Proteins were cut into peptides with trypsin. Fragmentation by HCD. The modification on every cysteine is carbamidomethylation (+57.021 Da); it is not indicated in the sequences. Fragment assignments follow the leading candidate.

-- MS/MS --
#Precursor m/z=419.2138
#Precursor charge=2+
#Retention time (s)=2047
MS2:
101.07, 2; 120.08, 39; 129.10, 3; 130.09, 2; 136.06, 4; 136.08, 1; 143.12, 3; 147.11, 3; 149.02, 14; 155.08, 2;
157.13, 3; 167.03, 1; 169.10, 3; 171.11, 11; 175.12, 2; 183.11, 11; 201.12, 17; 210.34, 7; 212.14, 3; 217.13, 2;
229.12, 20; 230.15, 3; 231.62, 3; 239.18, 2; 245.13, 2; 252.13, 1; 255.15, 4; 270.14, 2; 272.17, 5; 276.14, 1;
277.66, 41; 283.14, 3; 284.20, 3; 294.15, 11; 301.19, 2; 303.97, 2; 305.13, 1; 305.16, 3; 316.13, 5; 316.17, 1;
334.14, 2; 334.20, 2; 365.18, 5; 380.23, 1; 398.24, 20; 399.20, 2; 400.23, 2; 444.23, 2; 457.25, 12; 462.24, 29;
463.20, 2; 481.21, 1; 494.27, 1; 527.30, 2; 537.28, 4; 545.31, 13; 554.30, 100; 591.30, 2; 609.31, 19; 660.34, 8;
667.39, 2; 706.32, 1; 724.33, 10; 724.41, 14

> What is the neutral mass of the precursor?
The m/z less the proton mass (1.00728), all multiplied by 2, is 836.413 Da.

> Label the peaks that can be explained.
147.11 y1 +K, 294.15 y2 +M[+15.9949], 365.18 y3 +A, 462.24 y4 +P, 231.62 y4^2+, 609.31 y5 +F, 305.16 y5^2+, 724.33 y6 +D, 229.12 b2 +LD, 129.10 y1-H2O, 130.09 y1-NH3, 230.15 y2-CH4SO, 276.14 y2-H2O, 301.19 y3-CH4SO, 398.24 y4-CH4SO, 444.23 y4-H2O, 545.31 y5-CH4SO, 660.34 y6-CH4SO, 706.32 y6-H2O, 201.12 a2, 316.13 internal-PAM[+15.9949], 316.17 internal-FPA, 463.20 internal-FPAM[+15.9949], 120.08 immonium F

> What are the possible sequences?
LDFPAM[+15.9949]K
Probability correct: 99%
Looks chimeric with: LGLPGQPR (2+, m/z 419.25): 171.11 b2, 175.12 y1, 272.17 y2, 284.20 b3, 400.23 y3, 457.25 y4, 554.30 y5, 667.39 y6, 724.41 y7